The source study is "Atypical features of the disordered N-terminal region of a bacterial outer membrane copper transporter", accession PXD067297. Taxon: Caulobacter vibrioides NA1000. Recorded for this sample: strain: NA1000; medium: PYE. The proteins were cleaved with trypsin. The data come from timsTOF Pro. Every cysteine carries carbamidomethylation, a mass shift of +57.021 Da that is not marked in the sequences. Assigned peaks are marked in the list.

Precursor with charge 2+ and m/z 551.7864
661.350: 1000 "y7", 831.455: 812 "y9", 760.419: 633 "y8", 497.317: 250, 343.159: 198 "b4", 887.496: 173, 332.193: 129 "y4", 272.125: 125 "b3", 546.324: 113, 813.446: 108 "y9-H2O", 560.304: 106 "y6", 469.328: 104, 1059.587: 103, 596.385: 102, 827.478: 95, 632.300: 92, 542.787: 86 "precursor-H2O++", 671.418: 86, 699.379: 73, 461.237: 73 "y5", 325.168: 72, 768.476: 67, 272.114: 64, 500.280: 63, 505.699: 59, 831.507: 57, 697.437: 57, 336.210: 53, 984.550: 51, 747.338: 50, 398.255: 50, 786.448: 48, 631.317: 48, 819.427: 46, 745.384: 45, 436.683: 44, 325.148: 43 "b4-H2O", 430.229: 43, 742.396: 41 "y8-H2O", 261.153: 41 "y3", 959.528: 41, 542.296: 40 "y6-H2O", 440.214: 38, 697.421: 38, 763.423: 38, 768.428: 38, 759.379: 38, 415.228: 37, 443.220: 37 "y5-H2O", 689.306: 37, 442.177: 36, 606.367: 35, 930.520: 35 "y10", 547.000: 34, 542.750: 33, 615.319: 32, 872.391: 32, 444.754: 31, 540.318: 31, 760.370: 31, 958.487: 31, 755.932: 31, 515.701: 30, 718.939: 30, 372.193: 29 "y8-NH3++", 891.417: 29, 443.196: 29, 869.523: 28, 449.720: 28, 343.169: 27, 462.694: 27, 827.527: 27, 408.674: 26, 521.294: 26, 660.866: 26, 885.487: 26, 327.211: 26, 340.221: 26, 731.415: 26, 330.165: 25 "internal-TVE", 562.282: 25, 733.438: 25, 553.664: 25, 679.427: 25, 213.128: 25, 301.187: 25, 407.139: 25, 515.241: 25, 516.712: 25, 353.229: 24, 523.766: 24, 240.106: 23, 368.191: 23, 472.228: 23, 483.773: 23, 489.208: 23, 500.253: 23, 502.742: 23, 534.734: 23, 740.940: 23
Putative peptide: DGVAVTVEAGGK
ID confidence: 0.90
Modifications: none | Formula: C46H79N13O18 | Calculated monoisotopic mass: 1101.5666 Da | Mass error: -7.6 ppm | Bonds covered: 8 of 11 | Taxon: Caulobacter vibrioides | Precursor neutral mass: 1101.558 Da
Likely co-fragmented peptide: RLGAVVTATDVRPATK/3 at m/z 552.32, with 327.211 (b3), 497.317 (b5), 596.385 (b6), 671.418 (y6), 697.437 (b7), 768.476 (b8), 786.448 (y7), 869.523 (b9), 887.496 (y8), 984.550 (b10)